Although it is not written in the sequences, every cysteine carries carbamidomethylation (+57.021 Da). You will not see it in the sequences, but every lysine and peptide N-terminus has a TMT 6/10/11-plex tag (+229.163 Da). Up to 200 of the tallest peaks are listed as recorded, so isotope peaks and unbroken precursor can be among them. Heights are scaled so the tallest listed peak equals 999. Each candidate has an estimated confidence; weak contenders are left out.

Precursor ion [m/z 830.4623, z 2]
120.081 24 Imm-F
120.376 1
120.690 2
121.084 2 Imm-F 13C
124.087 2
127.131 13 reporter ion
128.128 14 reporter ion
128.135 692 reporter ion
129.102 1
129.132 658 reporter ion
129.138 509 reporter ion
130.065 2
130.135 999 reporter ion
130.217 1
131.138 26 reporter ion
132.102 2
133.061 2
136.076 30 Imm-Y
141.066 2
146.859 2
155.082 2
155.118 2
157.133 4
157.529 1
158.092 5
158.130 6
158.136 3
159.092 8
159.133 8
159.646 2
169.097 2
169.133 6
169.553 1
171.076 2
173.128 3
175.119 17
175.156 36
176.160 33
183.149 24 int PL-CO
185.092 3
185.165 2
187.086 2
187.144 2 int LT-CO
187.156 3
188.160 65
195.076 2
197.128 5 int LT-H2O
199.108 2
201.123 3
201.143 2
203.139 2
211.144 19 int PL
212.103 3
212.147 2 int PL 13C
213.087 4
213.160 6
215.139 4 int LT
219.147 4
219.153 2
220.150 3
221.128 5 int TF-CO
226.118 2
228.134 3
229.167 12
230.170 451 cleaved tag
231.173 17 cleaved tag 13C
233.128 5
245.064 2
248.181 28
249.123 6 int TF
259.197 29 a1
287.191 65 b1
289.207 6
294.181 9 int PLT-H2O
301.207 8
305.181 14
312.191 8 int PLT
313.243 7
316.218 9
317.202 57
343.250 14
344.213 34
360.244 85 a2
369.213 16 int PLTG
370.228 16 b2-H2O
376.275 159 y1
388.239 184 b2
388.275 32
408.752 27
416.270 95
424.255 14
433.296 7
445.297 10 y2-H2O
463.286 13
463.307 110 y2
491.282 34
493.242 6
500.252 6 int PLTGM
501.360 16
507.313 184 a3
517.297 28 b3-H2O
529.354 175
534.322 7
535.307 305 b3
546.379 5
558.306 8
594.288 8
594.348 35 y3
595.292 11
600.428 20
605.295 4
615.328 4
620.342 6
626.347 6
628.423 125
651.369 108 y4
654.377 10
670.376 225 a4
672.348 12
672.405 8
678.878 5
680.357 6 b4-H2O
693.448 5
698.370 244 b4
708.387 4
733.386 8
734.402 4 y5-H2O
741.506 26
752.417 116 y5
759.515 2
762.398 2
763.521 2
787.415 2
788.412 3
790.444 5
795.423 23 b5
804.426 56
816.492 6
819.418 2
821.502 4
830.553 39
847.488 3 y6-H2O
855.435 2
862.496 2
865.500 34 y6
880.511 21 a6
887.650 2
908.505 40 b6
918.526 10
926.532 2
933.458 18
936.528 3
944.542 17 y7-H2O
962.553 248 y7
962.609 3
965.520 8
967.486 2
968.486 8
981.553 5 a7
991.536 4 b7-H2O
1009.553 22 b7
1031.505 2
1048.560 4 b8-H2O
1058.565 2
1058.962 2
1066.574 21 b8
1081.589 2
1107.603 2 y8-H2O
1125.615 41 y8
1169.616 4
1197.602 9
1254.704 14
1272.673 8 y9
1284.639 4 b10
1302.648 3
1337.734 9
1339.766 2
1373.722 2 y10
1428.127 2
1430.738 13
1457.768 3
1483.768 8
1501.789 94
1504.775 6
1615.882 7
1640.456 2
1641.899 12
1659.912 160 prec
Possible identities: {"GTFYPLTGMSK": 0.99}
Formula: C71[13C]8H124N14[15N]2O20S
Theoretical neutral mass: 1658.9108 Da
Error: -0.4 ppm
Intensity explained: 80%
Precursor neutral mass: 1658.910 Da
Stretches of unproven order: none

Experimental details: Conditions of this sample: organism: Eulimnogammarus verrucosus; material: whole body; mixed conditions: heat shock (24.6 °C, 24 h), control 6 °C before and after exposition, pooled reference. enzyme=trypsin. Instrument: Q Exactive. Fragments with a clear isotope pattern were recalculated as singly charged ions.